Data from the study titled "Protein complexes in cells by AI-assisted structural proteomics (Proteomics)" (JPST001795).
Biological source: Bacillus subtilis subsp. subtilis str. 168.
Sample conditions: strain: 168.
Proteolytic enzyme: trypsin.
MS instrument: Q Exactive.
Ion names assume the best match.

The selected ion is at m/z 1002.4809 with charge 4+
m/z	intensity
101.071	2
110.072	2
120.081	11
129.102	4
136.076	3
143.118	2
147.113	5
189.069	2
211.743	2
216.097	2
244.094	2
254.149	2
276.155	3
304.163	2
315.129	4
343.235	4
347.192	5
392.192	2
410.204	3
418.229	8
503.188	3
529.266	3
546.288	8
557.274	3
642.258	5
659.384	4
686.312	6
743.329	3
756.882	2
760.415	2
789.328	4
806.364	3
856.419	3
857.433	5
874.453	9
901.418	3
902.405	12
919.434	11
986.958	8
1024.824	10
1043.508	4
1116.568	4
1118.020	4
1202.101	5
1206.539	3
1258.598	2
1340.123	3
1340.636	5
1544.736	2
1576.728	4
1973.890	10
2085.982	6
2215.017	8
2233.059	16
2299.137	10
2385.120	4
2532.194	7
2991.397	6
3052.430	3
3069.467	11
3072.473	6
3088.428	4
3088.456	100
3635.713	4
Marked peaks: 147.113 y1 +K, 276.155 y2 +E, 347.192 y3 +A, 418.229 y4 +A, 546.288 y5 +Q, 659.384 y6 +I, 760.415 y7 +T, 874.453 y8 +N, 1116.568 y10 +IE, 1576.728 y14, 986.958 y18^2+, 2085.982 y19 +L, 1043.508 y19^2+, 2233.059 y20 +F, 1202.101 y22^2+ +GL, 1340.123 y24^2+ +FE, 2991.397 y27 +PSQ, 3088.456 y28 +P, 1544.736 y28^2+, 189.069 b2 +GM, 503.188 b5 +ANE, 806.364 b8 +GVF, 919.434 b9 +L, 2532.194 b24, 129.102 y1-H2O, 529.266 y5-NH3, 857.433 y8-NH3, 2215.017 y20-H2O, 2385.120 y22-H2O, 642.258 b7-NH3, 789.328 b8-NH3, 901.418 b9-H2O, 902.405 b9-NH3, 216.097 int. SQ, 244.094 int. NE, 304.163 int. GVF, 315.129 int. ANE, 410.204 int. PPSQ, 557.274 int. PPSQF, 686.312 int. PPSQFE, 101.071 immonium Q, 110.072 immonium H, 120.081 immonium F
Assignment: GMANEGVFLPPSQFEGLFLSTAHTDEDIENTIQAAEK
Estimated confidence: confident
Lower-ranked matches: -
PTMs: none
Molecular formula: C176H268N44O61S
Source protein: Glutamate-1-semialdehyde 2,1-aminomutase (hemL, P30949)
Residues: 386-422
Taxon: Bacillus subtilis